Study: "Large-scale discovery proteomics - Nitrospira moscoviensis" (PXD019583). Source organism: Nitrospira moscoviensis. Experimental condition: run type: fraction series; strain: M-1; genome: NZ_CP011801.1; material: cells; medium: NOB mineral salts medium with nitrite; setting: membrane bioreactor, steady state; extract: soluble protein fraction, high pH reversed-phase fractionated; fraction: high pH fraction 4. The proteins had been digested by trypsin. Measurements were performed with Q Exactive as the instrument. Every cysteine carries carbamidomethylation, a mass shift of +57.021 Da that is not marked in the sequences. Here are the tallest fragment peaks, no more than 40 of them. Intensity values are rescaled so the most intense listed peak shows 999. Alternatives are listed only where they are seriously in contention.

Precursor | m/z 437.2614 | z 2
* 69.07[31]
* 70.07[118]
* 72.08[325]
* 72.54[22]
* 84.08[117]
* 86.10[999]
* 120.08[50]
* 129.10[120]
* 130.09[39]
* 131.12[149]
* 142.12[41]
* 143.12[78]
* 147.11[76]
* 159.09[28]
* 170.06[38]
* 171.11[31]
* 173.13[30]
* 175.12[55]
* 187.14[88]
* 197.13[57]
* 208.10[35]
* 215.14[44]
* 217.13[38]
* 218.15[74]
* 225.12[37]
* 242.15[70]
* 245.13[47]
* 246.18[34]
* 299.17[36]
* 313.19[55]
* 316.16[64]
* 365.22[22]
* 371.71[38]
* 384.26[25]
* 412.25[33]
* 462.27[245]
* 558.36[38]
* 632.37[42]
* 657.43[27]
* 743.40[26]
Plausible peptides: {"LQAVPFAK": "99%"}
Modified residues: none
Theoretical neutral mass: 872.5120 Da
Precursor error: -4.3 ppm
Share of listed intensity explained: 80%
Cleavages seen: 6 of 7
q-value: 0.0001
Protein: DnaK suppressor protein (Modular protein) (dksA, A0A0K2G9N8)
Position in protein: 154-161
Taxon: Nitrospira moscoviensis
Measured neutral mass: 872.508 Da
Assignments:
ion	m/z
imm. P	70.07
imm. V	72.08
imm. K-NH3	84.08
imm. L/I	86.10
imm. F	120.08
y_1-H2O+	129.10
y_1-NH3+	130.09
int AV-CO	143.12
y_1+	147.11
int AV	171.11
int VP	197.13
int PF-CO	217.13
y_2+	218.15
b_2-NH3+	225.12
b_2+	242.15
int PF	245.13
int QAV	299.17
b_3+	313.19
int PFA	316.16
y_3+	365.22
a_4+	384.26
b_4+	412.25
y_4+	462.27
y_6+	632.37
y_7-NH3+	743.40